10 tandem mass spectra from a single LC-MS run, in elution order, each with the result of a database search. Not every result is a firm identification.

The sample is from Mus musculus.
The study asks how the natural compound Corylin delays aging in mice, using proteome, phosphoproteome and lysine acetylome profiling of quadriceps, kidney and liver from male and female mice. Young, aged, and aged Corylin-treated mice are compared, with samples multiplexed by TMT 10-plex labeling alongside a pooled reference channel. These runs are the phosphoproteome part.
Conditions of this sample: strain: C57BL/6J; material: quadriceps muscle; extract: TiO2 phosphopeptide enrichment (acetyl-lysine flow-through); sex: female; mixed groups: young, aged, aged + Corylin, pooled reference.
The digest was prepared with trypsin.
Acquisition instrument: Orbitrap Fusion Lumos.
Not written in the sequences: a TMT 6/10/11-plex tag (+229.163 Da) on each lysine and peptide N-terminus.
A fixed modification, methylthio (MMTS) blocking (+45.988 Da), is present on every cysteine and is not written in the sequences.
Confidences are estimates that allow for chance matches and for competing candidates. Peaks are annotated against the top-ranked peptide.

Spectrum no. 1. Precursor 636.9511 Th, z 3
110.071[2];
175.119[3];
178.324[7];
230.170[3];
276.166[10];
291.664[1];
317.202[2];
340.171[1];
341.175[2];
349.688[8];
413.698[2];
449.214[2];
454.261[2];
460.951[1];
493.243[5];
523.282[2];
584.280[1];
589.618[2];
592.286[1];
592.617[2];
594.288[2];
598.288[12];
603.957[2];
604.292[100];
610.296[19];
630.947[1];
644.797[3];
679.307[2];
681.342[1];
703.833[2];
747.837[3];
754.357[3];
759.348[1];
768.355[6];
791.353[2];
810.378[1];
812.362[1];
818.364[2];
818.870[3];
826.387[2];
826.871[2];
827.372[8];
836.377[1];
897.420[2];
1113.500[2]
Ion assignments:
110.07,imm H
175.12,y1
230.17,tag ion
276.17,y2
317.20,b1
341.18,y5-17^2
349.69,y5^2
413.70,b6-98^2
449.21,b7-98^2
454.26,b2
493.24,y8^2
523.28,b3-98
604.29,precursor-98^3
630.95,precursor-18^3
644.80,y11^2
679.31,y12-98^2
681.34,y5-17
703.83,b11-98^2
747.84,y13-98^2
768.36,b12-98^2
810.38,y6-17
826.39,b6-98
897.42,b7-98
1113.50,b9-98
Call: SHS[+79.9663]SSEASEHRETR
Confidence in the match: probable
Other candidates: none
Modified residues: phosphorylation on S3; Theoretical neutral mass: 1907.8326 Da; Bonds covered: 7 of 13; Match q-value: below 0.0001; Taxon: Mus musculus

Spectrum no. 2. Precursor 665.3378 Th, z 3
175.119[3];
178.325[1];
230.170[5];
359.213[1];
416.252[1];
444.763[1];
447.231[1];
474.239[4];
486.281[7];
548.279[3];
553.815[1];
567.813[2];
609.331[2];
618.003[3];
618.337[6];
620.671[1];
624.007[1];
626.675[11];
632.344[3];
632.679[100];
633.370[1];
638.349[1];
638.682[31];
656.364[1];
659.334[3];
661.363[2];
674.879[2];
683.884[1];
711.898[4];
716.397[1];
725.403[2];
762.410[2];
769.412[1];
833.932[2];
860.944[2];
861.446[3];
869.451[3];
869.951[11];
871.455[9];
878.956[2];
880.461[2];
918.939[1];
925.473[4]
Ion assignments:
175.12,y1
230.17,tag ion
359.21,b1
416.25,b3^2
444.76,b4^2
447.23,y4
474.24,b2
486.28,b5-98^2
548.28,y5
567.81,b6-98^2
618.34,b7-98^2
632.68,precursor-98^3
659.33,precursor-18^3
661.36,y6
674.88,b8-98^2
711.90,y11-98^2
725.40,b9-98^2
762.41,y7
769.41,y12-98^2
925.47,y8
Call: EDKGT[+79.9663]YTITASNR
Confidence in the match: confident
Other candidates: none
Modified residues: phosphorylation on T5; Theoretical neutral mass: 1992.9923 Da; Bonds covered: 10 of 12; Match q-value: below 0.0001; Taxon: Mus musculus

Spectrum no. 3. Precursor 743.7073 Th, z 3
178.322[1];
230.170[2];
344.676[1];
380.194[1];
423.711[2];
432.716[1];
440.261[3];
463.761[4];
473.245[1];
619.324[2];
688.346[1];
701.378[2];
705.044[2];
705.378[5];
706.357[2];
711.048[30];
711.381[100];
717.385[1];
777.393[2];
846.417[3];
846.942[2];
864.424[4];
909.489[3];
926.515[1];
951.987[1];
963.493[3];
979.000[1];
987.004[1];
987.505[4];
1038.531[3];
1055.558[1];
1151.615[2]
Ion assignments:
230.17,tag ion
440.26,y4-98
463.76,y9-98^2
619.32,b5
688.35,b6-18
706.36,b6
711.05,precursor-98^3
777.39,b7
846.42,b8-18
864.42,b8
926.52,y9-98
963.49,b9
1055.56,y10-98
Call: GSSSASASVIEGSSVRPVS[+79.9663]R
Confidence in the match: likely
Other candidates: GSSSASASVIEGS[+79.9663]SVRPVSR [unlikely]; GSSSASASVIEGSS[+79.9663]VRPVSR [unlikely]
The fragments leave the site open.
Taxon: Mus musculus

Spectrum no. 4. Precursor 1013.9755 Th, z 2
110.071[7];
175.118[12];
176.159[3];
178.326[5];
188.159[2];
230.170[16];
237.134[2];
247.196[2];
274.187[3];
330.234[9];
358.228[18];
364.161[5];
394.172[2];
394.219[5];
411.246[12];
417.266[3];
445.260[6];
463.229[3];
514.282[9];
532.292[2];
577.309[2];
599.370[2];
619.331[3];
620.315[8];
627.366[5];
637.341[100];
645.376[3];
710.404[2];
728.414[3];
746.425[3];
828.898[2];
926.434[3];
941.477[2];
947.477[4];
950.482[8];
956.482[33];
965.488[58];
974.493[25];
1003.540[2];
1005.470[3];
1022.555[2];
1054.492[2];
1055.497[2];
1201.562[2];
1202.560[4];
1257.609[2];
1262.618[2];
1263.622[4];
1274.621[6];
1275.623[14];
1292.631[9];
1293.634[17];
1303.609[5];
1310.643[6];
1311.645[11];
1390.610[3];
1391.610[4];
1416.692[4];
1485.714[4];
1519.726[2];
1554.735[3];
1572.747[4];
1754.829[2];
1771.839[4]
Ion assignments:
110.07,imm H
175.12,y1
230.17,tag ion
237.13,int HV
274.19,y2
330.23,a1
358.23,b1
364.16,int PEH
394.22,y3-17
411.25,y3
417.27,a2
445.26,b2
463.23,int PEHV
514.28,b3-18
532.29,b3
619.33,y5-18
620.32,y5-17
627.37,b4-18
637.34,y5
645.38,b4
728.41,b5-98
926.43,y8
1003.54,b7-98
1005.47,precursor-17^2
1054.49,y9
1055.50,y9+i
1201.56,y10
1292.63,b10-98
1390.61,b10
1391.61,b10+i
Call: QSSLT[+79.9663]FQSSDPEHVR
Confidence in the match: confident
Other candidates: none
Modified residues: phosphorylation on T5; Theoretical neutral mass: 2025.9360 Da; Bonds covered: 11 of 14; Taxon: Mus musculus

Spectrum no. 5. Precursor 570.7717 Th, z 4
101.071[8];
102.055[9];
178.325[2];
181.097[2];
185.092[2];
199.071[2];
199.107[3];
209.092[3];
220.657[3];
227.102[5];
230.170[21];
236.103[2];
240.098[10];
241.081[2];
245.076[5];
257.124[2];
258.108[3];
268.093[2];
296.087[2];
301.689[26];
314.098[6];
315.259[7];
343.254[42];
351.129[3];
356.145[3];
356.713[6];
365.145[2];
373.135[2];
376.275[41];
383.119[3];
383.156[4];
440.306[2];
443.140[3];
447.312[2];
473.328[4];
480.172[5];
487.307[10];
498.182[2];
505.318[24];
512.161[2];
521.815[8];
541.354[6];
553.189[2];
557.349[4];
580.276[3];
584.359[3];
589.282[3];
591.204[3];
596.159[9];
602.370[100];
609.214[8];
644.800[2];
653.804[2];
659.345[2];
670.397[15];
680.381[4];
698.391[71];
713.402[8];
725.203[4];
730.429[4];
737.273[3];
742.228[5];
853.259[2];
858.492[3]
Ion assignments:
101.07,imm Q
102.06,imm E
199.11,int PE-28
209.09,int PE-18
227.10,int PE
230.17,tag ion
240.10,int EQ-18
245.08,int ED
257.12,int QQ
258.11,int EQ
301.69,y3^2
315.26,a1
343.25,b1
356.15,int PEE
356.71,y4-18^2
373.14,int DEQ
376.28,y1
440.31,b2
487.31,y2-18
505.32,y2
541.35,a3
584.36,y3-18
596.16,int PS[+79.9663]SED
602.37,y3
670.40,a4
680.38,b4-18
698.39,b4
713.40,y4-17
725.20,int PS[+79.9663]SEDE
730.43,y4
858.49,y5
Call: LPEEPS[+79.9663]SEDEQQPEK
Confidence in the match: possible
Other candidates: LPEEPSS[+79.9663]EDEQQPEK [possible]
The fragments leave the site open.
Taxon: Mus musculus

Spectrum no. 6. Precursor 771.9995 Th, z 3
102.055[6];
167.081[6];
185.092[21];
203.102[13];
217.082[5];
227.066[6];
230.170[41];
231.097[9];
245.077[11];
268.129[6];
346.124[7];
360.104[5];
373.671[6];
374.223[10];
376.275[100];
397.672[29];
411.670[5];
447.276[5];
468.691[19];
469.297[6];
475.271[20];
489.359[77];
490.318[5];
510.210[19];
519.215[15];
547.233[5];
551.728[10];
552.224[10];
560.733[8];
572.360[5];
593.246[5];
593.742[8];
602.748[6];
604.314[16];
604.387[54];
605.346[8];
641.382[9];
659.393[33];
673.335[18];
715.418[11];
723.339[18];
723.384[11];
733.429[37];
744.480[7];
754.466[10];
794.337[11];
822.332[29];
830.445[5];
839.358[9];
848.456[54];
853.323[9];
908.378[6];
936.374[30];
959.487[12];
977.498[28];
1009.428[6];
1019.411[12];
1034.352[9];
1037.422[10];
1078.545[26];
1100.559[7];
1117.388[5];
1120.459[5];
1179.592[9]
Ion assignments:
102.06,imm E
185.09,int TT-18
203.10,int TT
217.08,int ED-28
227.07,int ED-18
230.17,tag ion
231.10,int TE
245.08,int ED
346.12,int TED
360.10,int DED
374.22,b2
376.28,y1
447.28,a3
475.27,b3
489.36,y2
604.31,b4
604.39,y3
673.34,b5-98
715.42,y4-18
733.43,y4
822.33,b6-98
830.45,y5-18
848.46,y5
936.37,b7-98
959.49,y6-18
977.50,y6
1034.35,b7
1037.42,b8-98
1078.55,y7
1117.39,b8-18
1179.59,y8
Call: GSTES[+79.9663]CNTTTEDEDLK
Confidence in the match: confident
Other candidates: none
Modified residues: phosphorylation on S5; Theoretical neutral mass: 2312.9795 Da; Bonds covered: 12 of 15; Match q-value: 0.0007; Taxon: Mus musculus

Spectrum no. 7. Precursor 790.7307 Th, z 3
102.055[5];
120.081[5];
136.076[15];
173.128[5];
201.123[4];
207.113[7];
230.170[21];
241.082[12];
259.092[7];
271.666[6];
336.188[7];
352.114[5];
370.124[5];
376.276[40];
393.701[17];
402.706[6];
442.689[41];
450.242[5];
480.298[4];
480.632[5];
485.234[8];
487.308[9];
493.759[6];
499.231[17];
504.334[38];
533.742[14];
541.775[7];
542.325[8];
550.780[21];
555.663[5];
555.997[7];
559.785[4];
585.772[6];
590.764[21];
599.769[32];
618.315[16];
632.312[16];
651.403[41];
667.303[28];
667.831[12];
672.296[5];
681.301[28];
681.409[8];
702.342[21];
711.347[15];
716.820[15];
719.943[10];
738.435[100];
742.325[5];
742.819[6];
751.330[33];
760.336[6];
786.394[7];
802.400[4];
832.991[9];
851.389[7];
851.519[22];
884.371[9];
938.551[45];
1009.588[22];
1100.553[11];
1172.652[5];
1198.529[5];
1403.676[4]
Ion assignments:
102.06,imm E
120.08,imm F
136.08,imm Y
173.13,int LS-28
201.12,int LS
230.17,tag ion
271.67,b3-98^2
336.19,b4-98^2
376.28,y1
393.70,b5-98^2
442.69,b5^2
450.24,b6-98^2
487.31,y2-17
493.76,b7-98^2
499.23,b6^2
504.33,y2
533.74,b7-18^2
542.33,b3-98
550.78,b8-98^2
590.76,b8-18^2
599.77,b8^2
632.31,b9-98^2
651.40,y3
667.83,b10-98^2
672.30,b9-18^2
681.30,b9^2
711.35,b11-98^2
716.82,b10^2
738.44,y4
751.33,b4-18
760.34,b11^2
786.39,b5-98
851.39,b13-18^2
851.52,y5
884.37,b5
938.55,y6
1009.59,y7
1100.55,b8-98
1172.65,y8
1198.53,b8
Call: RS[+79.9663]SEDLSNYASISFQK
Confidence in the match: possible
Other candidates: RSS[+79.9663]EDLSNYASISFQK [unlikely]
The fragments leave the site open.
Taxon: Mus musculus

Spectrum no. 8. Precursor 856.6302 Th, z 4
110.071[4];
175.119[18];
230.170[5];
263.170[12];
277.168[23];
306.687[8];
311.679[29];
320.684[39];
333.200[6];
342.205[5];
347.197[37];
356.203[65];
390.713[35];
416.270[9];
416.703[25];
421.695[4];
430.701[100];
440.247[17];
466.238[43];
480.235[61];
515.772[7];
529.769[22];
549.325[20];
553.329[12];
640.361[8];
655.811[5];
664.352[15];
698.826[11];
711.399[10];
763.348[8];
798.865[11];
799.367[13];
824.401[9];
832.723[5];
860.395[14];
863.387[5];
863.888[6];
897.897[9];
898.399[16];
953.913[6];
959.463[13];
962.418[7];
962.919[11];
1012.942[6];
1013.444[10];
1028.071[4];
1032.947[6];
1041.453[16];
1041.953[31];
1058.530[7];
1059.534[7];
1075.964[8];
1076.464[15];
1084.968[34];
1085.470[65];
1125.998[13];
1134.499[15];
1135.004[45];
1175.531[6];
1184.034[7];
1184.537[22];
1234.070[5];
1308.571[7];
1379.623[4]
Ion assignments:
110.07,imm H
175.12,y1
230.17,tag ion
277.17,b3^2
311.68,b4-18^2
320.68,b4^2
347.20,b5-18^2
356.20,b5^2
416.27,b2
421.70,b6-18^2
430.70,b6^2
480.24,b7^2
529.77,b8^2
549.33,y4
553.33,b3
640.36,b4
664.35,y5
698.83,y13^2
711.40,b5
763.35,y14^2
798.87,y15^2
799.37,y15^2+i
860.40,b6
863.39,y16^2
863.89,y16^2+i
897.90,y17-98^2
898.40,y17-98^2+i
959.46,b7
962.42,y18-98^2
962.92,y18-98^2+i
1012.94,y19-98^2
1013.44,y19-98^2+i
1041.45,y20-98^2
1041.95,y20-98^2+i
1058.53,b8
1059.53,b8+i
1084.97,y21-98^2
1085.47,y21-98^2+i
1134.50,y22-98^2
1184.03,y23-98^2
1379.62,y13-17
Call: VSHSACVVVSGTES[+79.9663]EAESSSGGELDDAFRR
Confidence in the match: confident
Other candidates: none
Modified residues: phosphorylation on S14; Theoretical neutral mass: 3422.4959 Da; Bonds covered: 14 of 29; Taxon: Mus musculus

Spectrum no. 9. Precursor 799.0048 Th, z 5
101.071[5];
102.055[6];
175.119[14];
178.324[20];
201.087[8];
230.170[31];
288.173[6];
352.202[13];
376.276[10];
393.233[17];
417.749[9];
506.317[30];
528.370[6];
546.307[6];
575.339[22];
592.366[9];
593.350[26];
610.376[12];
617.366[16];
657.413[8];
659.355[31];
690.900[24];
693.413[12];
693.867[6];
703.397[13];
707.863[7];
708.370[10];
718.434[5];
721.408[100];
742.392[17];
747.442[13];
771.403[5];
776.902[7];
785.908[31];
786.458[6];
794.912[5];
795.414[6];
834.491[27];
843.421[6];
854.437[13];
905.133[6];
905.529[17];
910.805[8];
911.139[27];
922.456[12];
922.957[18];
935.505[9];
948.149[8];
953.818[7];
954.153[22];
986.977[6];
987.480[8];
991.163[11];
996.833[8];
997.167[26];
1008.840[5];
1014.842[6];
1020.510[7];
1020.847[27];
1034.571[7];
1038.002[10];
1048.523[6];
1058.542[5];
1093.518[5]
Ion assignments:
101.07,imm Q
102.06,imm E
175.12,y1
201.09,int AE
230.17,tag ion
393.23,b1
506.32,b2
528.37,int GLK
546.31,y10^2
575.34,b3-18
593.35,b3
657.41,int EGLK
659.36,y12^2
693.41,a4
693.87,y13-98^2
703.40,b4-18
721.41,b4
742.39,y14-98^2
785.91,y15-98^2
834.49,b5
843.42,y16-98^2
905.53,b6
922.46,y18-98^2
922.96,y18-98^2+i
935.51,y9
986.98,y19-98^2
987.48,y19-98^2+i
1034.57,b7
Call: YLSQLAEEGLKETEGTDSPS[+79.9663]PERGGIGPHLER
Confidence in the match: confident
Other candidates: none
Modified residues: phosphorylation on S20; Theoretical neutral mass: 3989.9778 Da; Bonds covered: 11 of 31; Taxon: Mus musculus

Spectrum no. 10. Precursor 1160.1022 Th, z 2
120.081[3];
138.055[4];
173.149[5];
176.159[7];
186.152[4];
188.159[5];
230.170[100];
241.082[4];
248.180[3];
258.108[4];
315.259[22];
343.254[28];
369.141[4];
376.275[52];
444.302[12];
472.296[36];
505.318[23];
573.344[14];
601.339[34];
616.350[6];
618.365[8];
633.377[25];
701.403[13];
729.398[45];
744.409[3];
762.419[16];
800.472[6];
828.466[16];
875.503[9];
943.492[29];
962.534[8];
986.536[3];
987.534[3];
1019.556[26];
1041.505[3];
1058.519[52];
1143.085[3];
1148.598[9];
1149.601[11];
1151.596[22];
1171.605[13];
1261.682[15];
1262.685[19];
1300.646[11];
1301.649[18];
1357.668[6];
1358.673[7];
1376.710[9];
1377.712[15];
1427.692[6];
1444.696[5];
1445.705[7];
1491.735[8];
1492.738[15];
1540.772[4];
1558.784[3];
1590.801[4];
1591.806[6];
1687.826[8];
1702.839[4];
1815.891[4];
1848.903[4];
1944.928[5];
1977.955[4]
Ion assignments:
230.17,tag ion
315.26,a1
343.25,b1
376.28,y1
444.30,a2
472.30,b2
505.32,y2
616.35,y3-17
633.38,y3
744.41,y4-18
762.42,y4
875.50,y5
962.53,y6
1019.56,y7
1148.60,y8
1149.60,y8+i
1261.68,y9
1262.69,y9+i
1376.71,y10
1377.71,y10+i
1491.74,y11
1492.74,y11+i
1590.80,y12
1591.81,y12+i
Call: LEQQVDDLEGSLEQEK with an M+1 precursor
Confidence in the match: probable
Other candidates: none
Modified residues: only the fixed ones; Theoretical neutral mass: 2317.2055 Da; Bonds covered: 14 of 15